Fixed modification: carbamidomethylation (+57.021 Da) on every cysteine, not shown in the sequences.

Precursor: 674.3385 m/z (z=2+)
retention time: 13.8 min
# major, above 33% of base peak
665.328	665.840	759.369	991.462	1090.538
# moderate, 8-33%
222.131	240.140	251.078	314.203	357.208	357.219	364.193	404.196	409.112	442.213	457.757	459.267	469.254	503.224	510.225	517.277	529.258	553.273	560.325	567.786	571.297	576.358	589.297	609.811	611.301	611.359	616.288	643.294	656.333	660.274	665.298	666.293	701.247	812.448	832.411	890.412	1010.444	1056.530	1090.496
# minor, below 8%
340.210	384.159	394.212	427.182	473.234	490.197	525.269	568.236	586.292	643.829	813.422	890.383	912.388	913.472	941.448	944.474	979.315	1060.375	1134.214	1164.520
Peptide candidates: {"EKVTMQNLNDR": "99%"}
Bonds covered: 7 of 10
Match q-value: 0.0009
Neutral mass: 1346.662 Da
Order not fixed by the main ion series: Q6-N7, N9-R11
Fragment ions:
- 991.46: y8+
- 759.37: y6+
- 665.33: parent-H2O++
- 1090.54: y9+
- 571.30: b5-H2O+
- 404.20: y3+
- 589.30: b5+
- 609.81: y10++
- 357.21: b3+
- 517.28: y4+
- 890.41: y7+
- 944.47: b8+

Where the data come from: enzyme=trypsin. The instrument used was Q Exactive.